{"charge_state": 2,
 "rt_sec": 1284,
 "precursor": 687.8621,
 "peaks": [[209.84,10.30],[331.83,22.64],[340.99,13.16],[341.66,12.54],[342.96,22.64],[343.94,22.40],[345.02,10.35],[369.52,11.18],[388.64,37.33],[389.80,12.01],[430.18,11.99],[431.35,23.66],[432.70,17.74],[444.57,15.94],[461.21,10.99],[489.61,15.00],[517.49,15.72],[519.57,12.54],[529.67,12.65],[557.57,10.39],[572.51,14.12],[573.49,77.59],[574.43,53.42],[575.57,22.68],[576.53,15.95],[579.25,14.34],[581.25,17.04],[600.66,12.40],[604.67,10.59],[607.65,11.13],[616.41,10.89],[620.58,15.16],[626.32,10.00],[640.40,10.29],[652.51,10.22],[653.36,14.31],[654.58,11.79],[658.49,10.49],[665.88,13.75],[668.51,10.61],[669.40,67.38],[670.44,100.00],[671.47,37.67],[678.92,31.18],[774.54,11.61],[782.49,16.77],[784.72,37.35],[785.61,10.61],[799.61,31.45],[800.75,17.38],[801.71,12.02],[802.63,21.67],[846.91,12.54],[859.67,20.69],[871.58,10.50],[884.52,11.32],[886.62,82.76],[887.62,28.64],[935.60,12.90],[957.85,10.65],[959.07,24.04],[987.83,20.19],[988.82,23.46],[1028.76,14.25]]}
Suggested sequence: AQM(ox)AASLIGQGGVR [99%]
PTMs: oxidation on M3
Elemental formula: C56H99N19O19S
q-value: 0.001
Protein's organism: Streptomyces lividans
Neutral mass: 1373.710 Da
Residues the ladder does not order: Q2-M3, G11-R14
Interpreted peaks: {"388.64": "y4", "389.80": "y4 isotope", "573.49": "y6", "652.51": "y13 2+", "678.92": "precursor-H2O 2+", "784.72": "b8-H2O", "799.61": "y8", "800.75": "y8 isotope", "802.63": "b8", "859.67": "b9", "886.62": "y9", "887.62": "y9 isotope", "957.85": "y10", "987.83": "b10", "1028.76": "y11"}

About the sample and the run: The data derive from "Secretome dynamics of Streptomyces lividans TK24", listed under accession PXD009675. The sample derives from Streptomyces lividans TK24. Experimental condition: strain: TK24; material: culture supernatant (secretome); medium: minimal medium; time: late-log exponential phase; method: in-solution digestion. Proteolytic enzyme: trypsin. The fragments were produced by CID. MS2 resolution: low (0.5 m/z tolerance).